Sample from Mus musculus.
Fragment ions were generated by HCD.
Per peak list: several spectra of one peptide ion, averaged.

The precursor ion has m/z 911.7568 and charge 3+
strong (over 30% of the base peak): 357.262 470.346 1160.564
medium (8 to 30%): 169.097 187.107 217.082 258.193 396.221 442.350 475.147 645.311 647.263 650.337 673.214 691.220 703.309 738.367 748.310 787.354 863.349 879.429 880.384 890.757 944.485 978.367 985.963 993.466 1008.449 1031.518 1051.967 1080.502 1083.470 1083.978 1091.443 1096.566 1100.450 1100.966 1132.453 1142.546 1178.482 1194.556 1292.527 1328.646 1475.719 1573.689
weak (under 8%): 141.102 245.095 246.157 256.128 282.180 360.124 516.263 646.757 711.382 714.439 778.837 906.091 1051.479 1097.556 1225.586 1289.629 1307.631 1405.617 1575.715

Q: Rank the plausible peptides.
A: (+144.10)-LVLPM(+15.99)DDSEPALNSLDDTRHS(+79.97)PA [98%]

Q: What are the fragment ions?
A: 169.097 -> y2-H2O; 187.107 -> y2; 217.082 -> int SE; 245.095 -> int PM(+15.99); 256.128 -> y3-H3PO4; 258.193 -> b1; 282.180 -> int PAL; 357.262 -> b2; 360.124 -> int PM(+15.99)D; 396.221 -> int PALN; 442.350 -> a3; 470.346 -> b3; 475.147 -> int PM(+15.99)DD; 646.757 -> y11++; 647.263 -> y5; 650.337 -> y6-H3PO4; 691.220 -> int PM(+15.99)DDSE; 703.309 -> y12++; 714.439 -> b5; 738.367 -> y14-H3PO4++; 748.310 -> y6; 778.837 -> y14-NH3++; 787.354 -> y14++; 863.349 -> y7; 880.384 -> y8-H3PO4; 906.091 -> prec-NH3+++; 944.485 -> b7; 978.367 -> y8; 993.466 -> y9-H3PO4; 1031.518 -> b8; 1080.502 -> y10-H3PO4; 1083.470 -> y20-H3PO4++; 1083.978 -> y20-H3PO4++ iso1; 1091.443 -> y9; 1096.566 -> b9-CH4SO; 1097.556 -> b9-CH4SO iso1; 1100.450 -> y20-CH4SO++; 1100.966 -> y20-CH4SO++ iso1; 1132.453 -> y20++; 1142.546 -> b9-H2O; 1160.564 -> b9; 1178.482 -> y10; 1194.556 -> y11-H3PO4; 1292.527 -> y11; 1307.631 -> y12-H3PO4; 1328.646 -> b11; 1405.617 -> y12; 1475.719 -> y14-H3PO4; 1573.689 -> y14

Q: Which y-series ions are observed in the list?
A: y2, y5, y6, y7, y8, y9, y10, y11, y12, y14 and y20.

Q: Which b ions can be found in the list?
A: b1, b2, b3, b5, b7, b8, b9 and b11.

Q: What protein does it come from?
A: Sodium/hydrogen exchanger 6 (Slc9a6, A1L3P4), residues 680 to 702.